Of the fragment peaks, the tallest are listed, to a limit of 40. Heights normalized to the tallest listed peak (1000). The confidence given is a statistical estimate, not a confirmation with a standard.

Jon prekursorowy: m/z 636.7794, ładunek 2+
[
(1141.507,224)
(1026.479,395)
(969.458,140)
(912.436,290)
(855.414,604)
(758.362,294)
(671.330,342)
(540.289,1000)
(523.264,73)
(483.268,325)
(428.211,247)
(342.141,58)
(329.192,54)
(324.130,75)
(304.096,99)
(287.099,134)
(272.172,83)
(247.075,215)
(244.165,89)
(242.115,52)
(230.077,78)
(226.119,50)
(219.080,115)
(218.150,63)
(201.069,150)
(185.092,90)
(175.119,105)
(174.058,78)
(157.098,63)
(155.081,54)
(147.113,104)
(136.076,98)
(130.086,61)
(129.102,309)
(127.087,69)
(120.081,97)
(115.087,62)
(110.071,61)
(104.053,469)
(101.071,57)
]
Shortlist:
- MN[+0.9840]GGGPSMGPGGPR [0.99]
Molecular formula: C50H81N17O18S2
Theoretical neutral mass: 1271.5387 Da
Share of listed intensity explained: 80%
Measured neutral mass: 1271.544 Da
Order taken from the database: P10-G11
Interpreted peaks:
mz,ion
175.119,y1
272.172,y2
329.192,y3
483.268,y5
540.289,y6
671.330,y7
758.362,y8
855.414,y9
428.211,y9(2+)
912.436,y10
969.458,y11
1026.479,y12
1141.507,y13
247.075,b2
304.096,b3
523.264,y6-NH3
219.080,a2
127.087,internal-GP-CO
155.081,internal-GP
157.098,internal-PS-CO
185.092,internal-PS
230.077,internal-N[+0.9840]GG
242.115,internal-GPS
287.099,internal-N[+0.9840]GGG
104.053,imm(M)

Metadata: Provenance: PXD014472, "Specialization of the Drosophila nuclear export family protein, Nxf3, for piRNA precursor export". The analysed material came from Drosophila melanogaster. The sample: strain: w1118; material: ovary; genotype: wild type (control); time: 3-5 days old; treatment: Nxf3 immunoprecipitation; extract: anti-Nxf3 immunoprecipitate, on-bead trypsin digest. Peptides were generated by digestion with trypsin. The peptide ions were fragmented by HCD; the mass spectrometer was Q Exactive HF.